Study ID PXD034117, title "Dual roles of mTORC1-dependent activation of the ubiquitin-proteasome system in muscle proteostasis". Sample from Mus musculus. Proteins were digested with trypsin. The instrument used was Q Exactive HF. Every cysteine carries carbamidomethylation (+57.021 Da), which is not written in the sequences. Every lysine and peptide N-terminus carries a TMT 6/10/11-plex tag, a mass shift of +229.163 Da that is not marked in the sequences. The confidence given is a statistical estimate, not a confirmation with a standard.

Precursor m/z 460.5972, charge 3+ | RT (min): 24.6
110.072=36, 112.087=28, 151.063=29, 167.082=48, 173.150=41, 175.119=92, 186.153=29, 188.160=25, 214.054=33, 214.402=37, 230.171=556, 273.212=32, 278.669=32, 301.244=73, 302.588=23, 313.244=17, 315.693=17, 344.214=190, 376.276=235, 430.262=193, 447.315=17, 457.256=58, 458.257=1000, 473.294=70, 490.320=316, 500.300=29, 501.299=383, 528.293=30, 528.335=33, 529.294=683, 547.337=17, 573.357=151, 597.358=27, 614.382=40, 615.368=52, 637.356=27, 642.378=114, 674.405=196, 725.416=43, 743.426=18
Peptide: NNAITM[Oxidation]NK 99%
Modifications: oxidation on M6; Formula: C52[13C]8H104N14[15N]2O18S; Calculated mass: 1378.7644 Da; Explained intensity: 83%; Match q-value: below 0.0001; Species: Mus musculus
Assignments: y1+ at 376.276, y2+ at 490.320, y3+ at 637.356, b1+ at 344.214, b2+ at 458.257, b3+ at 529.294, b4+ at 642.378, b5+ at 743.426, y2-NH3+ at 473.294, y3-CH4SO+ at 573.357, y4-CH4SO+ at 674.405, b5-H2O+ at 725.416, a2+ at 430.262, a3+ at 501.299, a4+ at 614.382, whole tag at 230.171